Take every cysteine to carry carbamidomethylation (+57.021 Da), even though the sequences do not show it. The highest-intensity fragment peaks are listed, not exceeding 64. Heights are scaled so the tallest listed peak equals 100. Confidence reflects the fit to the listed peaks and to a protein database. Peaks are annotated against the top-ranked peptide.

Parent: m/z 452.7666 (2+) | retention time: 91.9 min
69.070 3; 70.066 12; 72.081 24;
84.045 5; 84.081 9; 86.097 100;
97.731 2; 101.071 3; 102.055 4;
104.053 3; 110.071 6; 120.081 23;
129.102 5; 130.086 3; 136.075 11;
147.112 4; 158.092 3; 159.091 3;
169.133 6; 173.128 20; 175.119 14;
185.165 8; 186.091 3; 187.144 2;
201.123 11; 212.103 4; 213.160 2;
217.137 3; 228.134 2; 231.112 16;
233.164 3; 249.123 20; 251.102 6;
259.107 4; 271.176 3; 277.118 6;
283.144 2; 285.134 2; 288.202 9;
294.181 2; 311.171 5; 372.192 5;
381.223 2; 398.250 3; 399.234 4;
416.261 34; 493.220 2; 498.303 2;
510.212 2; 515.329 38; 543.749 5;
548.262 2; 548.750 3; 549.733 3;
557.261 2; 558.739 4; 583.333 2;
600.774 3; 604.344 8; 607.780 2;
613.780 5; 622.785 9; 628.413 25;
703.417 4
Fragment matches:
175.119,y(1) +R
288.202,y(2) +L
416.261,y(3) +Q
515.329,y(4) +V
628.413,y(5) +L
277.118,b(2) +EF
158.092,y(1)-17
271.176,y(2)-17
398.250,y(3)-18
399.234,y(3)-17
498.303,y(4)-17
259.107,b(2)-18
372.192,b(3)-18
102.055,a(1)
249.123,a(2)
185.165,LV-28 internal
213.160,LV internal
228.134,VQ internal
72.081,immonium V
84.045,immonium E-18
86.097,immonium L/I
101.071,immonium Q
120.081,immonium F
Rank 1: EFLVQLR (very strong)
Modifications: none
Monoisotopic mass: 903.5178 Da
Intensity explained: 63%
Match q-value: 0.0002
Source protein: E3 ubiquitin-protein ligase TRIM9 (Trim9, Q8C7M3)
Organism: Mus musculus
Precursor neutral mass: 903.519 Da
Residues whose order the peaks leave open: E1-F2

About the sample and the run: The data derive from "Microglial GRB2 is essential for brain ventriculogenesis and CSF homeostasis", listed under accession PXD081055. Species sampled: Mus musculus. Whole brain lysed in RIPA, reduced, alkylated, chloroform/methanol precipitated, LysC/trypsin digested, C18 desalted; nanoLC (nanoACQUITY C18, 180 min gradient) on Q Exactive Plus, data-dependent top-20 HCD, label-free quantification. Sample details: material: whole brain; genotype: wild type (Grb2 fl/fl control). Peptides were generated by digestion with trypsin. The fragmentation method was HCD, and the measurements were made on Q Exactive Plus.